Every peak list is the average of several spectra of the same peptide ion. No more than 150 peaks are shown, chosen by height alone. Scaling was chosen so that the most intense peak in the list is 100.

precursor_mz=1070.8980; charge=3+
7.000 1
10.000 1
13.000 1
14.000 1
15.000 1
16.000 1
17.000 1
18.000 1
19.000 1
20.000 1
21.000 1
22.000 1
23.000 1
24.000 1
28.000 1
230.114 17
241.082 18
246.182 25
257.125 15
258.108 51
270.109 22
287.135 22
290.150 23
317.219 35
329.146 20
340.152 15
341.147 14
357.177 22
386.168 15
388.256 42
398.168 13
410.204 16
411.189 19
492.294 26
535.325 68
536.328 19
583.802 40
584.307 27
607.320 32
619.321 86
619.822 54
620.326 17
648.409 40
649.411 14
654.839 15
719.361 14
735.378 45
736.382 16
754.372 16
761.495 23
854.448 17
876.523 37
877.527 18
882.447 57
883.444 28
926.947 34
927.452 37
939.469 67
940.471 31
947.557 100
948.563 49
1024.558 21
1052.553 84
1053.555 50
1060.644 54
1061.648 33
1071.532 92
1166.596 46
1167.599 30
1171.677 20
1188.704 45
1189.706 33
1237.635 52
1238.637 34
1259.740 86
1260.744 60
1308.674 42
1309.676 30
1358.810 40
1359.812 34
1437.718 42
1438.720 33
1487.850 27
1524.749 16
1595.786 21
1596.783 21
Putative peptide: VAALHDQFGINAAESAQEVAQIADIIFAAVK (99%)
Monoisotopic mass: 3209.6721 Da
Matched intensity: 91%
Protein match: Pyrroline-5-carboxylate reductase (proC, P0A9L8)
Protein positions: 42-72
Protein's organism: Escherichia coli
Explained peaks: 230.11 internal QE-CO, 246.18 y2, 257.13 internal NAA, 258.11 internal QE, 287.14 internal SAQ, 290.15 internal FAA, 317.22 y3, 329.15 internal AQE, 357.18 internal QEV, 386.17 internal NAAE, 388.26 y4, 492.29 b5, 535.33 y5, 536.33 y5 iso1, 583.80 b11++, 584.31 b11++ iso1, 607.32 b6, 619.32 b12++, 619.82 b12++ iso1, 620.33 b12++ iso2, 648.41 y6, 649.41 y6 iso1, 654.84 b13++, 719.36 b14++, 735.38 b7, 736.38 b7 iso1, 761.50 y7, 854.45 a8, 876.52 y8, 877.53 y8 iso1, 882.45 b8, 883.44 b8 iso1, 926.95 b18++, 927.45 b18++ iso1, 939.47 b9, 940.47 b9 iso1, 947.56 y9, 948.56 y9 iso1, 1024.56 a10, 1052.55 b10, 1053.56 b10 iso1, 1060.64 y10, 1061.65 y10 iso1, 1166.60 b11, 1167.60 b11 iso1, 1171.68 y11-NH3, 1188.70 y11, 1189.71 y11 iso1, 1237.64 b12, 1238.64 b12 iso1, 1259.74 y12, 1260.74 y12 iso1, 1308.67 b13, 1309.68 b13 iso1, 1358.81 y13, 1359.81 y13 iso1, 1437.72 b14, 1438.72 b14 iso1, 1487.85 y14, 1524.75 b15, 1595.79 b16, 1596.78 b16 iso1

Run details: Sample from Escherichia coli. Fragmentation used: HCD.